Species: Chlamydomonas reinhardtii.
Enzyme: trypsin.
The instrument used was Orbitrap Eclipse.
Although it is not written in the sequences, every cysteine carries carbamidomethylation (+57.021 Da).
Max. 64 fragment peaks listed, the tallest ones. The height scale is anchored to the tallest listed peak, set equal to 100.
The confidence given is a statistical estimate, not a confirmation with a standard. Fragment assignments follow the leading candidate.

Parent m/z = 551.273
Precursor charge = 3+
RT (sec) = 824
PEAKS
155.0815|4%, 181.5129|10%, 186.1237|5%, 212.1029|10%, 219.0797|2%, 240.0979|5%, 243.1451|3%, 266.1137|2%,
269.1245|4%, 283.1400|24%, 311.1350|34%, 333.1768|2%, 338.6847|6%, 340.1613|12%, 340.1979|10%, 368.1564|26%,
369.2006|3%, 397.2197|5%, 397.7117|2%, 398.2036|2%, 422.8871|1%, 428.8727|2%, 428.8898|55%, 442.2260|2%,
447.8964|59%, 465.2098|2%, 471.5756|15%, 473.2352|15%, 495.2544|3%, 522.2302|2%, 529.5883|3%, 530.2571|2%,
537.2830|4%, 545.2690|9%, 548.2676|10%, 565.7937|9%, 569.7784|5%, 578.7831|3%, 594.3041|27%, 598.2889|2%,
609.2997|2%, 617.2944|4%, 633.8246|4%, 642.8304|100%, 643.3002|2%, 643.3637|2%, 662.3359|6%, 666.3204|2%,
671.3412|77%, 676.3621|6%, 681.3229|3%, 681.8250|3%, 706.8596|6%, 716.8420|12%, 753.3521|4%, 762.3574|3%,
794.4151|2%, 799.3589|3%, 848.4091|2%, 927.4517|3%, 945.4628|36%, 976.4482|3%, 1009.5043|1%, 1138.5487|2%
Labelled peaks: int(GP) = 155.0815, int(GK) = 186.1237, a3 = 212.1029, b3 = 240.0979, int(GGK) = 243.1451, int(GPGG) = 269.1245, a4 = 283.1400, b4 = 311.1350, y3 = 333.1768, y7^2 = 338.6847, a5 = 340.1613, int(PGGK) = 340.1979, b5 = 368.1564, int(KPGD) = 398.2036, b6 = 465.2098, y16^3 = 471.5756, y10^2 = 473.2352, y17^3 = 495.2544, b7 = 522.2302, y6-18 = 530.2571, y11^2 = 537.2830, precursor-18^3 = 545.2690, y6 = 548.2676, y12^2 = 565.7937, y13^2 = 594.3041, y14-18^2 = 633.8246, y14^2 = 642.8304, y15-18^2 = 662.3359, y15^2 = 671.3412, y7 = 676.3621, y16^2 = 706.8596, b18^2 = 753.3521, y9 = 848.4091, y10-18 = 927.4517, y10 = 945.4628, b12 = 976.4482
Interpretation: (pyro)-QGAAGPGGKPGDKGSAGEK, very strong
Mods: cyclisation to pyroglutamate on the N-terminus
Calculated mass: 1650.7962 Da
Explained intensity: 71%
Backbone bonds with an ion: 13 of 18
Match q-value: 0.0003
Source protein: Katanin p60 ATPase-containing subunit A1 (KATNA1, Q9SNV7)
Order not shown by the fragments: Q1-G2, G11-D12, G14-A16, G17-E18